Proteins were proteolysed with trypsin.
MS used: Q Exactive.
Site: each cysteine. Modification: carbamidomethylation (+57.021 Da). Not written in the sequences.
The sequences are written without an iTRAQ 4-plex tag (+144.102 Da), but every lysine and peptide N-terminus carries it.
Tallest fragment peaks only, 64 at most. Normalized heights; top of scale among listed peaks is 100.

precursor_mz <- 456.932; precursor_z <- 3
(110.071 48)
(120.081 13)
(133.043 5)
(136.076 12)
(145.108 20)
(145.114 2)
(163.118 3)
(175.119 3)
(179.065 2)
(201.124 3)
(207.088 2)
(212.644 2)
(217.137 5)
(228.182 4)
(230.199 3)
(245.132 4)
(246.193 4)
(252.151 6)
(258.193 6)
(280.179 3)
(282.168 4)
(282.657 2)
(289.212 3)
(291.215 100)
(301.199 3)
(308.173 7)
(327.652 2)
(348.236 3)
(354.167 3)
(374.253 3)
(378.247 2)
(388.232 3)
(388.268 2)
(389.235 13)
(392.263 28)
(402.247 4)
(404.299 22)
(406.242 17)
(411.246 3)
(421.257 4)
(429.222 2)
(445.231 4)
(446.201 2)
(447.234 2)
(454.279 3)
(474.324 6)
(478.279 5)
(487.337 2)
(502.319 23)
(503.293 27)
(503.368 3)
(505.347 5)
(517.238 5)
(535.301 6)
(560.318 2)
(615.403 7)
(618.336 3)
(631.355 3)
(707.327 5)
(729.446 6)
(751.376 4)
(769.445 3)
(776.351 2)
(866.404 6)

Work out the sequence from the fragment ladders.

At charge 3+, a precursor m/z of 456.932 gives a neutral mass of 1367.774 Da.

For the y series, read from the C-terminus and start from water plus a proton (19.018):
y1 291.215: +272.197 = K(+144.10)
y2 406.242: +115.027 = D
y3 503.293: +97.051 = P
The gap from the last y ion to the whole peptide (MH+) is 865.49, which corresponds to residues not identified by this step

b-ion ladder, read starting at the N-terminus, from a single proton (1.007):
b1 258.193: +257.186 = L/I with the terminal +144.10
b2 389.235: +131.042 = M
b3 502.319: +113.084 = L/I
b4 615.403: +113.084 = L/I
b5 729.446: +114.043 = N

Across the two ladders, b 729.446 to the complement of y 503.293: 137.05 = H

IMLLNHPDK, calculated mass 1367.784 Da, is the peptide that was matched. The ladders do not distinguish L from I.

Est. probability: 85%
Peak annotations:
y1+ 291.22
imm H 110.07
y3+ 503.29
b3+ 502.32
intact tag 145.11
y2+ 406.24
b2+ 389.24
b4+ 615.40
a3+ 474.32
b1+ 258.19
b5+ 729.45
y3++ 252.15
internal-LLNH 478.28
internal-ML-CO 217.14
internal-ML 245.13
y2-H2O+ 388.23
a1+ 230.20